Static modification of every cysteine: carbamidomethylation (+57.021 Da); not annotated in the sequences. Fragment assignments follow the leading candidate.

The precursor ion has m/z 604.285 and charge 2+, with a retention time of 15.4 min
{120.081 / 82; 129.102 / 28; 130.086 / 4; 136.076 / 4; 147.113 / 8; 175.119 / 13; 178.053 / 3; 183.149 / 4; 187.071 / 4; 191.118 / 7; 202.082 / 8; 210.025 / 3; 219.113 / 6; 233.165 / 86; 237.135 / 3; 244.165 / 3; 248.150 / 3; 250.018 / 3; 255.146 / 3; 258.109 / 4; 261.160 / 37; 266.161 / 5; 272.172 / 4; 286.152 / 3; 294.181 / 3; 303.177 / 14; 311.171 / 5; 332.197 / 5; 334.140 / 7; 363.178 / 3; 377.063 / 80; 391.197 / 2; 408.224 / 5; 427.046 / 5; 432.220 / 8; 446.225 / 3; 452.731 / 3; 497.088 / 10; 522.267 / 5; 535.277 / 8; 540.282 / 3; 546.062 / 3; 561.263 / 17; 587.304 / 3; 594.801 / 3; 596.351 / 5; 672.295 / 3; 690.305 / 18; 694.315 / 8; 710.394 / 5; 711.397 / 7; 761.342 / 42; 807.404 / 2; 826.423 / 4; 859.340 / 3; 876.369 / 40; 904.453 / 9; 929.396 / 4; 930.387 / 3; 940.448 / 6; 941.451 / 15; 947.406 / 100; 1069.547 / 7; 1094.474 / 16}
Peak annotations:
120.081  F immonium
175.119  y1
187.071  int AD
191.118  int FA-28
219.113  int FA
233.165  a2
258.109  int EQ
261.160  b2
286.152  y2-17
303.177  y2
332.197  b3
334.140  int FAD
432.220  y3
561.263  y4
672.295  y5-18
690.305  y5
761.342  y6
859.340  y7-17
876.369  y7
929.396  y8-18
930.387  y8-17
947.406  y8
1094.474  y9
Top candidate: LFADAEEEQR
Assignment confidence: almost certain, 99%
Also possible: -
PTMs: none | Backbone bonds with an ion: 9 of 9 | From protein: Vesicle-fusing ATPase (NSF, P46459) | Protein positions: 305-314

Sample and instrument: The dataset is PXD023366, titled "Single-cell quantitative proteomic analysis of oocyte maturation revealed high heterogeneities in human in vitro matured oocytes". Taxon: Homo sapiens. The sample: material: oocyte (single cell); time: metaphase II; treatment: in vitro maturation. Protease used: trypsin. Peptides were fragmented with HCD and the spectra were recorded on Q Exactive HF.